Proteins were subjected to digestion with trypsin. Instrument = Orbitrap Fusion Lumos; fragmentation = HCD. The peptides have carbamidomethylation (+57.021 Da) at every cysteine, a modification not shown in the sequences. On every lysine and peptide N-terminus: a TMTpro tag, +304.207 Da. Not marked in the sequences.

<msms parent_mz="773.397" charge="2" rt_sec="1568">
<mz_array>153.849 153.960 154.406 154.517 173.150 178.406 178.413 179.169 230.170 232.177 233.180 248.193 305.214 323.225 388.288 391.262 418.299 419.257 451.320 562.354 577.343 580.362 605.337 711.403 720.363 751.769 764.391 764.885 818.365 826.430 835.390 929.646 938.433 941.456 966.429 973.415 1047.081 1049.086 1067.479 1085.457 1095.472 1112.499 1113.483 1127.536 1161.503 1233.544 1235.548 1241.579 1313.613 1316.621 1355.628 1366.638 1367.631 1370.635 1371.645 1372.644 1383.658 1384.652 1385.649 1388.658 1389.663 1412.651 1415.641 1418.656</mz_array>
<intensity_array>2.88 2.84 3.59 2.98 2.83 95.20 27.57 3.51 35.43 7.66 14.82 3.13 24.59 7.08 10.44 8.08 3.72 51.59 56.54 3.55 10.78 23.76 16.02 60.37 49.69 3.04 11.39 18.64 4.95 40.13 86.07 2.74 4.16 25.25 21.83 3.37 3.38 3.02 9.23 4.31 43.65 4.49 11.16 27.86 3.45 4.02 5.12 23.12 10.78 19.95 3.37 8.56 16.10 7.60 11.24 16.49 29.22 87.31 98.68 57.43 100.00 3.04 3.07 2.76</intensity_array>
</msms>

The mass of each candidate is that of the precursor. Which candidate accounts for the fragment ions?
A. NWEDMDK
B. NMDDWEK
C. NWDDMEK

C.

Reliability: almost certain, 99%
Ions assigned: 305.214 tag ion; 391.262 a1; 419.257 b1; 451.320 y1; 562.354 y2-H2O; 577.343 a2; 580.362 y2; 605.337 b2; 711.403 y3; 720.363 b3; 764.391 parent-H2O++; 764.885 parent-NH3++; 818.365 b4-NH3; 826.430 y4; 835.390 b4; 938.433 a5; 941.456 y5; 966.429 b5; 1067.479 a6; 1095.472 b6; 1127.536 y6